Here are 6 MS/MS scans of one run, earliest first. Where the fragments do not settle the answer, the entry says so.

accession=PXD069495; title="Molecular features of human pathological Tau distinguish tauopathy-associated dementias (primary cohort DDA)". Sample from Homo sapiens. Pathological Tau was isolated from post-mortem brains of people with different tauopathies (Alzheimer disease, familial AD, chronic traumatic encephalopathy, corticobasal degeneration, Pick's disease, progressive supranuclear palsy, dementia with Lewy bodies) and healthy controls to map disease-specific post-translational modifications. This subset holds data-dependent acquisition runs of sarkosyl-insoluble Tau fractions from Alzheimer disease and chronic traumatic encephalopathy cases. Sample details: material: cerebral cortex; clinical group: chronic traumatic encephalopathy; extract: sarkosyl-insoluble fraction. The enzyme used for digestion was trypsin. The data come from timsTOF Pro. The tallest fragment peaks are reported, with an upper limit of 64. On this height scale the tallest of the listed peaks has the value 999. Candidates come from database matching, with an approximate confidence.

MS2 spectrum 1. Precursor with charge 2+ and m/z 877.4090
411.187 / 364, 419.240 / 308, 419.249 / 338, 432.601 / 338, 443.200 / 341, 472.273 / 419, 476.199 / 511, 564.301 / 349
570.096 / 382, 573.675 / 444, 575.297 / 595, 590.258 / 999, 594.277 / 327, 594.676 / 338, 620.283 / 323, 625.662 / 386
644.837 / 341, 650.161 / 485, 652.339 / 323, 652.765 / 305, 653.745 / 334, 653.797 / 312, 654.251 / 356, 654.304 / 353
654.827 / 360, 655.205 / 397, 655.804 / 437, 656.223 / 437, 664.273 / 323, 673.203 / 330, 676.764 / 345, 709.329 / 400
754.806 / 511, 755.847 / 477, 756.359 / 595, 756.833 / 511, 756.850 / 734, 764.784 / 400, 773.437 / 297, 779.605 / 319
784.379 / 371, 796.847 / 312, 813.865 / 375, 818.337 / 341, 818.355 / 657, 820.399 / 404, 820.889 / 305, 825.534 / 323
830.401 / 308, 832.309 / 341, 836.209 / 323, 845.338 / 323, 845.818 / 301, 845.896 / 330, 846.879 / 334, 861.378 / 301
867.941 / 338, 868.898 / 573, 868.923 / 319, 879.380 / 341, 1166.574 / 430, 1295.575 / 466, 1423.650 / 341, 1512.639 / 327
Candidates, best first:
  DKSQMEEEKTEMIR, probability 0.90
Assignments:
419.240 y3
590.258 b5
755.847 y12++
868.898 precursor-NH3++
1295.575 y10
1423.650 y11

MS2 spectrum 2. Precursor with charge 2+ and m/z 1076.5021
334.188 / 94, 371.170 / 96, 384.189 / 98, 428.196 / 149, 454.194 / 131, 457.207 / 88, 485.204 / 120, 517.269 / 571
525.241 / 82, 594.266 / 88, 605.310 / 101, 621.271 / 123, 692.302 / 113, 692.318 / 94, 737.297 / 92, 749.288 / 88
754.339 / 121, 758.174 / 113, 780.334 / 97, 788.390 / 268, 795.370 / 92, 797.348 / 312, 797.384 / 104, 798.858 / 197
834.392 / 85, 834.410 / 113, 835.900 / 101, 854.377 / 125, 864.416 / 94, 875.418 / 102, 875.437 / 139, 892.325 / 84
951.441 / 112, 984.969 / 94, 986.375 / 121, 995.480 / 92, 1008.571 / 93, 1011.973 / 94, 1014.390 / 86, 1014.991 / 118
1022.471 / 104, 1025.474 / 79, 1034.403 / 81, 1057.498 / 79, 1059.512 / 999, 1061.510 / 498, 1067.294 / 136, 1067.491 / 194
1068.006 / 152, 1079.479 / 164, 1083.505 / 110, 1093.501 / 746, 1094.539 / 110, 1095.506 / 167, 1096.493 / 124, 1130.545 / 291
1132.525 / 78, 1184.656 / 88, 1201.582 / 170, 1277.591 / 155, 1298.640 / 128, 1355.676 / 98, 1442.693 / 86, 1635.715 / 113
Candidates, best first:
  AGGGGAGGPGASGPAAPSSPSSPSSAR, probability 0.90
Assignments:
371.170 b6
428.196 b7
485.204 b8
517.269 y5
621.271 b10-H2O
692.318 b11-H2O
788.390 y8
797.348 b12
834.410 y19++
854.377 b13
875.418 y9
951.441 b14
1022.471 b15
1059.512 y11
1067.491 precursor-H2O++
1068.006 precursor-NH3++
1093.501 b16
1130.545 y12
1201.582 y13
1277.591 b18
1298.640 y14
1355.676 y15
1442.693 y16
1635.715 b22

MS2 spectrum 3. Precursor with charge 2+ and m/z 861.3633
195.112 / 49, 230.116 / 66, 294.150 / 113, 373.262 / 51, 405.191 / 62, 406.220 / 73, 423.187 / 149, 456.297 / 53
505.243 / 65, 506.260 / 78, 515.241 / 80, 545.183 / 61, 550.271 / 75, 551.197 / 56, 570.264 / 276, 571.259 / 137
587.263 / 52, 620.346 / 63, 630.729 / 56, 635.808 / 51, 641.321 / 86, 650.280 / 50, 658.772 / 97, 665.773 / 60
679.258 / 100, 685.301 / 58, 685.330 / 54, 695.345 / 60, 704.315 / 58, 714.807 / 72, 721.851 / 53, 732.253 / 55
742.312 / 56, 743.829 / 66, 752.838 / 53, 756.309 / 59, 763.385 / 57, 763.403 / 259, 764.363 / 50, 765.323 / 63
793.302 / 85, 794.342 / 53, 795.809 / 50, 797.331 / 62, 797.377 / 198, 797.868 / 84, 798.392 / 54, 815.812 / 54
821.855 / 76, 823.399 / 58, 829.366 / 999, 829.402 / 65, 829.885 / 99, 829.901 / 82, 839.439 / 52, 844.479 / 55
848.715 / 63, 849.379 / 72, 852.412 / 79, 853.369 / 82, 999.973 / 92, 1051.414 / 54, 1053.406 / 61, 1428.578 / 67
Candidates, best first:
  KMEM(ox)EMEQVFEM(ox)K, probability 0.35
  KMEMEM(ox)EQVFEM(ox)K, probability 0.30
  KM(ox)EMEMEQVFEM(ox)K, probability 0.30
Assignments (first sequence):
294.150 y2
423.187 y3
506.260 y4-CH4SO
570.264 y4
650.280 b10++
658.772 y10-NH3++
714.807 b11++
765.323 y12-CH4SO++
797.331 y12++
797.377 y6
829.366 precursor-CH4SO++
1053.406 b8
1428.578 b11

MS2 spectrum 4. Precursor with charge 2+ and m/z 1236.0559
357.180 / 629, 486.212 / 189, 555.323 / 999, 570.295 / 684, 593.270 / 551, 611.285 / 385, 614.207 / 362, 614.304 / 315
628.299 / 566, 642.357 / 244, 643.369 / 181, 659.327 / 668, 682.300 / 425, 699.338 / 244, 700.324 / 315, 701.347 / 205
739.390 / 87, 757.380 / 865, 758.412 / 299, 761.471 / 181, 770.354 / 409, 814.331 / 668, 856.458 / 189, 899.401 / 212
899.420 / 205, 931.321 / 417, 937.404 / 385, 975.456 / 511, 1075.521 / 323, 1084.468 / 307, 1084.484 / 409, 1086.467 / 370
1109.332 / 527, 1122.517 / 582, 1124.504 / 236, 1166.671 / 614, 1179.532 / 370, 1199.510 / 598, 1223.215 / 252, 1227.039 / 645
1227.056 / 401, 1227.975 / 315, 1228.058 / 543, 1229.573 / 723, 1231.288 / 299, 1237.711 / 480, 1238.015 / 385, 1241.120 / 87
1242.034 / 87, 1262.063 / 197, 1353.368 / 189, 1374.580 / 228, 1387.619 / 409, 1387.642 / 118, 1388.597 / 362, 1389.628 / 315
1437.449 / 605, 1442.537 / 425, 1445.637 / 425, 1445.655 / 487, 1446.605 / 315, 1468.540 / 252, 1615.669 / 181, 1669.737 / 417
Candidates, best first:
  NLEEAAAAEQGGGC(pam)DQVDSSPVPR, probability 0.99
Assignments:
357.180 b3
486.212 b4
555.323 y5
628.299 b6
642.357 y6
682.300 b7-NH3
699.338 b7
757.380 y7
770.354 b8
856.458 y8
899.401 b9
1084.484 b11
1122.517 y22++
1124.504 b12-NH3
1227.056 precursor-H2O++
1387.619 y13
1615.669 b16

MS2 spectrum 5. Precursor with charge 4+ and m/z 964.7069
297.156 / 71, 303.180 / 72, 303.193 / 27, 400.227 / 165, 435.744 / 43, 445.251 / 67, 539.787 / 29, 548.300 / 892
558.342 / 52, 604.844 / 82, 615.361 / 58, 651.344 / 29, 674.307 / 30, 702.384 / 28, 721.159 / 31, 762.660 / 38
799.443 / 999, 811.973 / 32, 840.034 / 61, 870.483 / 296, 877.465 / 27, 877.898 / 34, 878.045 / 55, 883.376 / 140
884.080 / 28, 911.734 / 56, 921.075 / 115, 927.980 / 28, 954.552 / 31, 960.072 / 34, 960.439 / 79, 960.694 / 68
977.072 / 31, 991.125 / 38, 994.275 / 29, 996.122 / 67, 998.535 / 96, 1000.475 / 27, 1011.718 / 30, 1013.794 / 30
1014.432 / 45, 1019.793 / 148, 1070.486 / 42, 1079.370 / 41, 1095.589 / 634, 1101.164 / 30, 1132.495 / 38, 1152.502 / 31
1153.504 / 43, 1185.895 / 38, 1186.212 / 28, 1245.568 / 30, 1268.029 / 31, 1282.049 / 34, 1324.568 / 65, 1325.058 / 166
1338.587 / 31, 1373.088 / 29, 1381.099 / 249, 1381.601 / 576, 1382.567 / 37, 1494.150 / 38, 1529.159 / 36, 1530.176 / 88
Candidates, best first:
  SPSPSSTAHSYGHSPTTANYGSQTEDLPQAPSGLAAAGR, probability 0.90
Assignments:
297.156 int. PQA
303.180 y3
400.227 y9++
435.744 y10++
445.251 y5
539.787 y12-NH3++
548.300 y12++
558.342 y6
604.844 y13++
615.361 y7
702.384 y8
799.443 y9
870.483 y10
883.376 b26+++
921.075 b27+++
960.439 precursor-NH3++++
960.694 precursor-NH3++++ isotope
996.122 b29+++
998.535 y11
1019.793 b30+++
1095.589 y12
1324.568 b26++
1381.099 b27++
1381.601 b27++ isotope
1529.159 b30++

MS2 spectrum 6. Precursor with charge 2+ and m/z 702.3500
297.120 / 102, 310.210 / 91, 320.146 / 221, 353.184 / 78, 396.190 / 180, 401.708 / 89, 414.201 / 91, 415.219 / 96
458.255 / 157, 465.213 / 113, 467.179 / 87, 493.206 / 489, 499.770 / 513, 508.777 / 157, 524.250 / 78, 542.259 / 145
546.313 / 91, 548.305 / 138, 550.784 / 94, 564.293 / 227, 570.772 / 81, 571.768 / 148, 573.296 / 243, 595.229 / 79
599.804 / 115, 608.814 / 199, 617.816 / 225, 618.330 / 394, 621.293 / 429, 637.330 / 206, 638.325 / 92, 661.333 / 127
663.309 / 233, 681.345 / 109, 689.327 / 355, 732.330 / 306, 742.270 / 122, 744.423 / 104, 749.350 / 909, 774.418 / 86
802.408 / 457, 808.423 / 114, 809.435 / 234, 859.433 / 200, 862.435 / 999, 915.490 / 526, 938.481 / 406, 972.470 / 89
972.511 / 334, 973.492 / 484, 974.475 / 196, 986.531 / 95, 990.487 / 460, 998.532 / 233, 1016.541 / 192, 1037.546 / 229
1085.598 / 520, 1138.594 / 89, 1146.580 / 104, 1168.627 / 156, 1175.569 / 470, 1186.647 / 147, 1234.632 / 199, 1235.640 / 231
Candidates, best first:
  EVGQQLQDDLMK, probability 0.90
Assignments:
396.190 b4-H2O
414.201 b4
524.250 b5-H2O
542.259 b5
550.784 y9-H2O++
621.293 y5
637.330 b6-H2O
638.325 b6-NH3
732.330 y6-NH3
749.350 y6
862.435 y7
972.470 y8-H2O
990.487 y8
1175.569 y10